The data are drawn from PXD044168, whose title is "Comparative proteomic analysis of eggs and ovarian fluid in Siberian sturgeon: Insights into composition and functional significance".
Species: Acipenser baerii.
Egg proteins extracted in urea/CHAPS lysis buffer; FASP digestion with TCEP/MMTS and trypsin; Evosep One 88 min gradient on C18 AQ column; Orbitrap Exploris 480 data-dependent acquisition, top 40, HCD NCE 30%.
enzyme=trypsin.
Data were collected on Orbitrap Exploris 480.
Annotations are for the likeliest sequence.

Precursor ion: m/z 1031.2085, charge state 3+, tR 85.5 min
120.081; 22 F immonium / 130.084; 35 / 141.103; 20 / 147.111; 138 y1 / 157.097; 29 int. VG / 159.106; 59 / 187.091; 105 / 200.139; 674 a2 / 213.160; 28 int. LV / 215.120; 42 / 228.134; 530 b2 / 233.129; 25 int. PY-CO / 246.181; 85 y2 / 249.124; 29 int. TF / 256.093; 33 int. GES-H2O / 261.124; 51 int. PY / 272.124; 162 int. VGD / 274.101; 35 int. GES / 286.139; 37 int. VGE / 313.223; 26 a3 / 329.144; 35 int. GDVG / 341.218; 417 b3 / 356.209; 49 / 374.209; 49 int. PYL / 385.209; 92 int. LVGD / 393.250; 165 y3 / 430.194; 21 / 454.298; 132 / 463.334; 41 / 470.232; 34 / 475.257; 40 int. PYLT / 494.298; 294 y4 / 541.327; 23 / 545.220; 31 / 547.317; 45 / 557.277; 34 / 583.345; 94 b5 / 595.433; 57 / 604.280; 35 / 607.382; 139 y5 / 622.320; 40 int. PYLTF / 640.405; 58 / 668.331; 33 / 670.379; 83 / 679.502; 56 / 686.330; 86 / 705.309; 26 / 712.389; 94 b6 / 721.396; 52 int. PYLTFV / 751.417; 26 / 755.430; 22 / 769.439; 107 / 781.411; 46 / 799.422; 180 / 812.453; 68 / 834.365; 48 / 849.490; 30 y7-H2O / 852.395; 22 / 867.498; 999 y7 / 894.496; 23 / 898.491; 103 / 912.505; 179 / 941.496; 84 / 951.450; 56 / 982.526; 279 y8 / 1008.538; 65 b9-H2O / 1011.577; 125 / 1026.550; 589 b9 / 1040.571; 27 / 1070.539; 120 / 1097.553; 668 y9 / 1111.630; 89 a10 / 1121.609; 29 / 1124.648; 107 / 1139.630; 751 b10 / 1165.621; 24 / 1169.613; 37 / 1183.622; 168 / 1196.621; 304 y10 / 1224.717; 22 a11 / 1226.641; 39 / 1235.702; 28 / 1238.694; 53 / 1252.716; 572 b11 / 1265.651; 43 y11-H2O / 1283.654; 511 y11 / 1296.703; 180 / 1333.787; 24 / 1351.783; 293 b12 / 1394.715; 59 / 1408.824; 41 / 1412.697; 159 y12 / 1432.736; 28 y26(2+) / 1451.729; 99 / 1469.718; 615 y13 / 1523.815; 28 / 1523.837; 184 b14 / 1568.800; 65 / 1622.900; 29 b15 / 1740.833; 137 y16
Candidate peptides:
- NIILEEGKEILVGDVGESVDDPYLTFVK (high)
Mods: none
Chemical formula: C140H223N31O47
Precursor error: +0.8 ppm
Backbone bonds with an ion: 21 of 27
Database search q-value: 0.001
Precursor neutral mass: 3090.604 Da